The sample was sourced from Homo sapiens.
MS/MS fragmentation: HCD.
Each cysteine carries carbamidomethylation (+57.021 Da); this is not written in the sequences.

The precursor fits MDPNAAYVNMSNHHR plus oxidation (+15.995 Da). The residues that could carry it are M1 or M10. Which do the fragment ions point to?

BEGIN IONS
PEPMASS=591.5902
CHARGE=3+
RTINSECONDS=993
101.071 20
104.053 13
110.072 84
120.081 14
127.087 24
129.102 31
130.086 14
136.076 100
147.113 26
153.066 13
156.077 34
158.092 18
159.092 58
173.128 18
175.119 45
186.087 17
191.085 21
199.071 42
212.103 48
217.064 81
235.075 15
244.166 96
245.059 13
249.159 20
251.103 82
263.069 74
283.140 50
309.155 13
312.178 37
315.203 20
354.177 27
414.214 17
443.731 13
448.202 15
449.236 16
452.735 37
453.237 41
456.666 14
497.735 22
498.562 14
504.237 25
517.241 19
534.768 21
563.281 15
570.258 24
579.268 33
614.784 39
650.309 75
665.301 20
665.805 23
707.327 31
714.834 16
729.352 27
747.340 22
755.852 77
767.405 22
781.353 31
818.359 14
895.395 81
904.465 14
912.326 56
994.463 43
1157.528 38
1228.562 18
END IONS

Site assignment: M1 (M[Oxidation]DPNAAYVNMSNHHR). The ions b2 at 263.069, y13++ at 755.852 and y7 at 895.395 fit M1 and not M10.

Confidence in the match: 99%
Matched peaks: 175.119 is y1, 312.178 is y2, 449.236 is y3, 563.281 is y4, 650.309 is y5, 781.353 is y6, 895.395 is y7, 448.202 is y7++, 994.463 is y8, 497.735 is y8++, 1157.528 is y9, 579.268 is y9++, 1228.562 is y10, 614.784 is y10++, 707.327 is y12++, 755.852 is y13++, 504.237 is y13+++, 263.069 is b2, 158.092 is y1-NH3, 570.258 is y9-H2O++, 747.340 is y13-NH3++, 199.071 is b2-CH4SO, 245.059 is b2-H2O, 235.075 is a2, 186.087 is internal NA, 212.103 is internal PN, 283.140 is internal PNA, 354.177 is internal PNAA, 517.241 is internal PNAAY, 104.053 is imm(M), 110.072 is imm(H), 136.076 is imm(Y)